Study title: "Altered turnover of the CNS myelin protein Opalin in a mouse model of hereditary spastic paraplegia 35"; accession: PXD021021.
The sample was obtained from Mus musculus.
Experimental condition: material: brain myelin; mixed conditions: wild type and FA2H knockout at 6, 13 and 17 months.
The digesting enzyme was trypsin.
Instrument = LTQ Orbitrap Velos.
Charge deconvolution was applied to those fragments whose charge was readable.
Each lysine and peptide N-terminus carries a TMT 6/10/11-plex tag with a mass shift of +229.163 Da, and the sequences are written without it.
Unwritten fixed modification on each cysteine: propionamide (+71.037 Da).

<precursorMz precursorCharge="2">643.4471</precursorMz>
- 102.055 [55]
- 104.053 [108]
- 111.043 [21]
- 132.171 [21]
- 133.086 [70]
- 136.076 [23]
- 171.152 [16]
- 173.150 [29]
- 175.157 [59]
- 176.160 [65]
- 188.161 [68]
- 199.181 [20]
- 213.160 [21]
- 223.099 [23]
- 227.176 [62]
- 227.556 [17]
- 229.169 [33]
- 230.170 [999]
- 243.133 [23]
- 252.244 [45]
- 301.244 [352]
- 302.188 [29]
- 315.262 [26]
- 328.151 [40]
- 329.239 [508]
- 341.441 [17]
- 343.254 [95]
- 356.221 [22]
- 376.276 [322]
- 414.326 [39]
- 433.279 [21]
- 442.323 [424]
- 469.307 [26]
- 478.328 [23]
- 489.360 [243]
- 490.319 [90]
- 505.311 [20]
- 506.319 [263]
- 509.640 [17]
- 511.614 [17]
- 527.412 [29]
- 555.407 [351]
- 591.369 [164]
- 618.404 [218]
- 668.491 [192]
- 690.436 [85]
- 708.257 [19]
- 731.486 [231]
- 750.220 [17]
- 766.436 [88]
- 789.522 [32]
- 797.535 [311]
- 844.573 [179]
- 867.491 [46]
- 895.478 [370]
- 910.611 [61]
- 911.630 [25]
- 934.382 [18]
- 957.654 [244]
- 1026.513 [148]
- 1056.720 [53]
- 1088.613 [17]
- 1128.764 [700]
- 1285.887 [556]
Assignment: VLLLELK
Reliability: confident
Next best: none
Mods: only the fixed ones | Molecular formula: C56[13C]8H114N10[15N]2O14 | Mass error: +0.8 ppm | Order not fixed by the main ion series: none
Peak identities:
- 102.055 [55] (E immonium)
- 104.053 [108] (unknown)
- 111.043 [21] (unknown)
- 132.171 [21] (unknown)
- 133.086 [70] (unknown)
- 136.076 [23] (unknown)
- 171.152 [16] (unknown)
- 173.150 [29] (unknown)
- 175.157 [59] (unknown)
- 176.160 [65] (unknown)
- 188.161 [68] (unknown)
- 199.181 [20] (internal-LL-CO)
- 213.160 [21] (unknown)
- 223.099 [23] (unknown)
- 227.176 [62] (internal-LL)
- 227.556 [17] (unknown)
- 229.169 [33] (unknown)
- 230.170 [999] (tag ion)
- 243.133 [23] (internal-LE)
- 252.244 [45] (unknown)
- 301.244 [352] (a_1+)
- 302.188 [29] (unknown)
- 315.262 [26] (unknown)
- 328.151 [40] (unknown)
- 329.239 [508] (b_1+)
- 341.441 [17] (unknown)
- 343.254 [95] (unknown)
- 356.221 [22] (internal-LLE)
- 376.276 [322] (y_1+)
- 414.326 [39] (a_2+)
- 433.279 [21] (unknown)
- 442.323 [424] (b_2+)
- 469.307 [26] (unknown)
- 478.328 [23] (unknown)
- 489.360 [243] (y_2+)
- 490.319 [90] (unknown)
- 505.311 [20] (unknown)
- 506.319 [263] (unknown)
- 509.640 [17] (unknown)
- 511.614 [17] (unknown)
- 527.412 [29] (a_3+)
- 555.407 [351] (b_3+)
- 591.369 [164] (unknown)
- 618.404 [218] (y_3+)
- 668.491 [192] (b_4+)
- 690.436 [85] (unknown)
- 708.257 [19] (unknown)
- 731.486 [231] (y_4+)
- 750.220 [17] (unknown)
- 766.436 [88] (unknown)
- 789.522 [32] (unknown)
- 797.535 [311] (b_5+)
- 844.573 [179] (y_5+)
- 867.491 [46] (unknown)
- 895.478 [370] (unknown)
- 910.611 [61] (b_6+)
- 911.630 [25] (unknown)
- 934.382 [18] (unknown)
- 957.654 [244] (y_6+)
- 1026.513 [148] (unknown)
- 1056.720 [53] (unknown)
- 1088.613 [17] (unknown)
- 1128.764 [700] (unknown)
- 1285.887 [556] (parent+)